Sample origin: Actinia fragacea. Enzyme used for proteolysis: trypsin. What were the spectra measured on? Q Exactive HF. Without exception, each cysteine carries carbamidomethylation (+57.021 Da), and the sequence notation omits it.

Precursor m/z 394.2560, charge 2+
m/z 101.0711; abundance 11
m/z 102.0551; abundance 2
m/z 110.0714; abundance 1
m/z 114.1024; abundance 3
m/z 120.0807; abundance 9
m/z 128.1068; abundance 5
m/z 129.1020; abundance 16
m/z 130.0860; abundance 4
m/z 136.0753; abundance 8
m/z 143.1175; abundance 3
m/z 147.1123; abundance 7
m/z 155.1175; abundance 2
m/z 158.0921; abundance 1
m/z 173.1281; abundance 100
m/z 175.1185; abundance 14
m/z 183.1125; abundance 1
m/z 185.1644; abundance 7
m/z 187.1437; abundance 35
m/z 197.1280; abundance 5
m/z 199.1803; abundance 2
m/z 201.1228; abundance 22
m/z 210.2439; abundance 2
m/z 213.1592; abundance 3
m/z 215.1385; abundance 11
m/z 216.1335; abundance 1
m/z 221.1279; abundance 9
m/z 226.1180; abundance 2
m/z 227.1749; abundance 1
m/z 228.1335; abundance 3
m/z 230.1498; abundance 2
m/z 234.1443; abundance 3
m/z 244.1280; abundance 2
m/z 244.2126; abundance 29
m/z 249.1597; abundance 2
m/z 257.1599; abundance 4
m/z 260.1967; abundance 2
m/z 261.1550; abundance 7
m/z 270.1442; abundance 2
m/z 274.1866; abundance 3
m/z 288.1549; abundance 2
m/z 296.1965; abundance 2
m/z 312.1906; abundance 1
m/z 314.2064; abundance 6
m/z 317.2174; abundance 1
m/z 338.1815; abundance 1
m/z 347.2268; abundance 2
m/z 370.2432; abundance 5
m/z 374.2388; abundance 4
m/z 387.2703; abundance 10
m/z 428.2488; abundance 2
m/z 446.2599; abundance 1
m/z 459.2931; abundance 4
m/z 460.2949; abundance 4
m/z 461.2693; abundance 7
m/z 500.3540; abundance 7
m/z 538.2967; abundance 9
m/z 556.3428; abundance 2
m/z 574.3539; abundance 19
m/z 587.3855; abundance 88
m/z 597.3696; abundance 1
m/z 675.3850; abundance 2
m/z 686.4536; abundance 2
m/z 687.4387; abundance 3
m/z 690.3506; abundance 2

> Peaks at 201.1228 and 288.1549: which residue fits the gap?
The match is serine (S): gap 87.0321, residue mass 87.0320.

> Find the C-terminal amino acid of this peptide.
Arginine, i.e. R.

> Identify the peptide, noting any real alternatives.
TVSILVR
Certainty: very high

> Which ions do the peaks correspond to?
158.0921 (y1-17) | 173.1281 (a2) | 175.1185 (y1) | 183.1125 (b2-18) | 185.1644 (LV-28 internal) | 199.1803 (IL-28 internal) | 201.1228 (b2) | 213.1592 (LV internal) | 227.1749 (IL internal) | 257.1599 (y2-17) | 270.1442 (b3-18) | 274.1866 (y2) | 288.1549 (b3) | 296.1965 (SIL-18 internal) | 314.2064 (SIL internal) | 370.2432 (y3-17) | 387.2703 (y3) | 500.3540 (y4) | 587.3855 (y5) | 686.4536 (y6)

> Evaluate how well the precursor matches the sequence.
The theoretical value, m/z 394.2554, yields a relative error of +1.4 ppm.